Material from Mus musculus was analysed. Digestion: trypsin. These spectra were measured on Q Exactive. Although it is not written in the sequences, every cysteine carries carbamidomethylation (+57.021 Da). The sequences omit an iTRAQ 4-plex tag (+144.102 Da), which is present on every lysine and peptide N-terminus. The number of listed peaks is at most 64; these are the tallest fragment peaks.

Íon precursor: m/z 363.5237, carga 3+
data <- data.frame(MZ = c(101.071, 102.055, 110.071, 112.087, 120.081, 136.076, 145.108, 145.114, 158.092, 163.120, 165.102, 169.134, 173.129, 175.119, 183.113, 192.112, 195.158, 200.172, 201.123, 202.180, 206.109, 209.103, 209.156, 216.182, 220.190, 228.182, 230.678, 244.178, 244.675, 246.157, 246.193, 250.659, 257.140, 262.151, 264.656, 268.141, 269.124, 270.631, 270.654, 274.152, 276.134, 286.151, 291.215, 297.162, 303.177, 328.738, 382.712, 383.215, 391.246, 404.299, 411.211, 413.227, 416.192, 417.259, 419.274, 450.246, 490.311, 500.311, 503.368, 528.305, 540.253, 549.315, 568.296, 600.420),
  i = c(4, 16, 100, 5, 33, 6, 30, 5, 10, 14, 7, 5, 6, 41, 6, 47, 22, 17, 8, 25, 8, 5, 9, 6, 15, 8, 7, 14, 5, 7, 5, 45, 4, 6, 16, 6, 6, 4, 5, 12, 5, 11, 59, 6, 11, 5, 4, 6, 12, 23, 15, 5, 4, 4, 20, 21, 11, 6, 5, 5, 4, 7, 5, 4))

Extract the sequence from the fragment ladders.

Precursor record: m/z 363.5237 | charge 3+ | neutral mass 1087.549 Da.

y series, read from the C-terminus, beginning at water plus a proton (19.018):
y1 175.119: +156.101 = R
y2 303.177: +128.058 = Q
y3 450.246: +147.069 = F
y4 549.315: +99.069 = V
From the last y ion to the whole peptide (MH+): 539.24 = residues not identified by this step

b ions: N-terminus first, starting mass one proton (1.007):
b1 274.152: +273.145 = E with the terminal +144.10
b2 411.211: +137.059 = H
b3 540.253: +129.042 = E

We match the spectrum to EHEVFQR, calculated mass 1087.553 Da.

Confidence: 99%
Fragment assignments:
* 110.071 = Imm-H
* 175.119 = y1
* 120.081 = Imm-F
* 145.108 = intact tag
* 450.246 = y3
* 102.055 = Imm-E
* 411.211 = b2
* 274.152 = b1
* 286.151 = y2-NH3
* 303.177 = y2
* 158.092 = y1-NH3
* 206.109 = b2++
* 246.157 = a1
* 549.315 = y4
* 383.215 = a2
* 112.087 = Imm-R-NH3
* 540.253 = b3
* 101.071 = Imm-Q
* 270.631 = b3++